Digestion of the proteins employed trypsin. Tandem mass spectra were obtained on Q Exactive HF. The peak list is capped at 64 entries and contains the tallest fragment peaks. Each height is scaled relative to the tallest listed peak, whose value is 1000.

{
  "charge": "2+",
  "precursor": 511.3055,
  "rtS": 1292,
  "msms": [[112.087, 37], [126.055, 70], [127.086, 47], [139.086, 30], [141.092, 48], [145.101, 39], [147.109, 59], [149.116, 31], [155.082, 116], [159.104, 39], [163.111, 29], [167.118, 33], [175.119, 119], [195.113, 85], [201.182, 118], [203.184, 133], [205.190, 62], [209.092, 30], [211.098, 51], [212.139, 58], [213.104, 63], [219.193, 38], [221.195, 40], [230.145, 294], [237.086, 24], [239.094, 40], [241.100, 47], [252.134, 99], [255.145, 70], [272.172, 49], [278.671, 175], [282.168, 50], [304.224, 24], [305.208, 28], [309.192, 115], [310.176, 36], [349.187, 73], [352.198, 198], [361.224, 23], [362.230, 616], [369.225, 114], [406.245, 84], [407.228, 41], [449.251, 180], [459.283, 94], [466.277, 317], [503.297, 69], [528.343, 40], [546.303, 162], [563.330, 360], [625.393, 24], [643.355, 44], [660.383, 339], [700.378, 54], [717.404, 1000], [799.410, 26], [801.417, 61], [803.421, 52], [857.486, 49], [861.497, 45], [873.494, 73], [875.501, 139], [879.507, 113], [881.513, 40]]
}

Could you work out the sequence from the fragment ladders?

The neutral mass of the precursor (m/z 511.3055, 2+) is 1020.596 Da.

Starting from water plus a proton (19.018), the y series reads from the C-terminus:
y1 175.119: +156.101 = R
y2 272.172: +97.053 = P
y3 369.225: +97.053 = P
y4 466.277: +97.052 = P
y5 563.330: +97.053 = P
y6 660.383: +97.053 = P
Last y -> MH+ (whole peptide): 361.22 = G with the terminal +304.21

Match = [+304.2054]-GPPPPPR, mass (calc.) = 1020.602 Da.

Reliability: 99%
Peak identities: 112.087 is immonium R-NH3, 167.118 is int. PP-CO, 175.119 is y1, 195.113 is int. PP, 255.145 is y2-NH3, 272.172 is y2, 282.168 is y5++, 352.198 is y3-NH3, 369.225 is y3, 449.251 is y4-NH3, 459.283 is b2, 466.277 is y4, 528.343 is a3, 546.303 is y5-NH3, 563.330 is y5, 643.355 is y6-NH3, 660.383 is y6